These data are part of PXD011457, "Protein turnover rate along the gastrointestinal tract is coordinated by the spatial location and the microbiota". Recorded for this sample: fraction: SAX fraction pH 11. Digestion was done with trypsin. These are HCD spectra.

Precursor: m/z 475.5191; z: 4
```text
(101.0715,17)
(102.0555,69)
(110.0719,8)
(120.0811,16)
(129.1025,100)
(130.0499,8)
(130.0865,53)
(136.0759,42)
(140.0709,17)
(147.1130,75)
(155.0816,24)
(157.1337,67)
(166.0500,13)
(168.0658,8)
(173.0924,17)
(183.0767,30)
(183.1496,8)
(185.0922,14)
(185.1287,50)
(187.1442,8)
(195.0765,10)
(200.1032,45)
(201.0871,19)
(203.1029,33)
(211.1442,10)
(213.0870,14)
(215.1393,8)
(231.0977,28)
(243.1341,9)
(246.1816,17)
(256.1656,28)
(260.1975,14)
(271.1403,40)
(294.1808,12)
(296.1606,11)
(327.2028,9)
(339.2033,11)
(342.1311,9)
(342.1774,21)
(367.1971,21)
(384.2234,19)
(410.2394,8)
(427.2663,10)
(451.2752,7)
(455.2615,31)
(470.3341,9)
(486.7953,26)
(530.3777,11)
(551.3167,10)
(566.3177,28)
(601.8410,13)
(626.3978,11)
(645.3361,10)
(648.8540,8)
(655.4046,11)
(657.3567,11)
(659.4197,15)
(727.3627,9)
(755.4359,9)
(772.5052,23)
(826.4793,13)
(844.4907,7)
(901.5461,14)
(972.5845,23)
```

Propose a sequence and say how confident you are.
AQALAIETEAELERVKK
Match probability: 0.99

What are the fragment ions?
y1-H2O = 129.1025, y1 = 147.1130, Imm-E = 102.0555, y1-NH3 = 130.0865, b2 = 200.1032, b3 = 271.1403, b5 = 455.2615, b2-NH3 = 183.0767, int. ALA = 256.1656, y8++ = 486.7953, y6 = 772.5052, y8 = 972.5845, b4-NH3 = 367.1971, b4 = 384.2234, Imm-Q = 101.0715, y5 = 659.4197, y7 = 901.5461, y10++ = 601.8410, y11-H2O++ = 657.3567, y4 = 530.3777, y9++ = 551.3167, a5 = 427.2663, y7++ = 451.2752

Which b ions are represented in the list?
b2, b3, b4 and b5.